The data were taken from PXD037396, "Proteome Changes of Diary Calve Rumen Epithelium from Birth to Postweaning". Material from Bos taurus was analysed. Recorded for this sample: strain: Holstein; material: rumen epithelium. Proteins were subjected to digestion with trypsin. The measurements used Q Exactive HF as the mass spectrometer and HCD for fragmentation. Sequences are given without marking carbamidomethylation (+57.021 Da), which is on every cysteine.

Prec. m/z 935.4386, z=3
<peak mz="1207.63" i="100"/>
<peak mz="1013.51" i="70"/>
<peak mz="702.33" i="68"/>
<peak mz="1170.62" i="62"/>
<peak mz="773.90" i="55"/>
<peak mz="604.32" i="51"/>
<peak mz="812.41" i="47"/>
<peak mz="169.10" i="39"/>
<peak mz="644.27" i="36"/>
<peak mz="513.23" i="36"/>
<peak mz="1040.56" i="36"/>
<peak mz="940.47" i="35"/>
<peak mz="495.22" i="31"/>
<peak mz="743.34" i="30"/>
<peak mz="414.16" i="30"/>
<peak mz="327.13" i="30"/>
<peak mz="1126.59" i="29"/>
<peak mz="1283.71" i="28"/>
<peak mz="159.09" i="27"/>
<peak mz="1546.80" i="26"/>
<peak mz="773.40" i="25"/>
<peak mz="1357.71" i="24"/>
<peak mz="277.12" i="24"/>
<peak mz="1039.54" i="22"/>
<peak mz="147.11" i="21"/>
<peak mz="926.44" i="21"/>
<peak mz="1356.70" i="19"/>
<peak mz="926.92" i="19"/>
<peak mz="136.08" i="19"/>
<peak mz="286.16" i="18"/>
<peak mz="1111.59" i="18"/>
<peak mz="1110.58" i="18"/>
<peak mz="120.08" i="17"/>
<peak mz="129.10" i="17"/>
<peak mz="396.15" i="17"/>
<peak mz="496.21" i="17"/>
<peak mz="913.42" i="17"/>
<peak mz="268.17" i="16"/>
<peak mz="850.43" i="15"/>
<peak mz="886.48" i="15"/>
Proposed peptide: VWEYSSTIQSSDDVPAVQGSSSFSLK (prob. 90%)
Modified residues: none
Calculated mass: 2803.3188 Da
Measured neutral mass: 2803.294 Da
Residues the ladder does not order: V1-W2, E3-V14, G19-L25
Annotation: 147.11 -> y(1) | 812.41 -> y(8) | 940.47 -> y(9) | 1039.54 -> y(10) | 1110.58 -> y(11) | 1207.63 -> y(12) | 604.32 -> y(12)(2+) | 286.16 -> b(2) | 129.10 -> y(1)-18 | 268.17 -> int VPA | 120.08 -> imm F | 136.08 -> imm Y | 159.09 -> imm W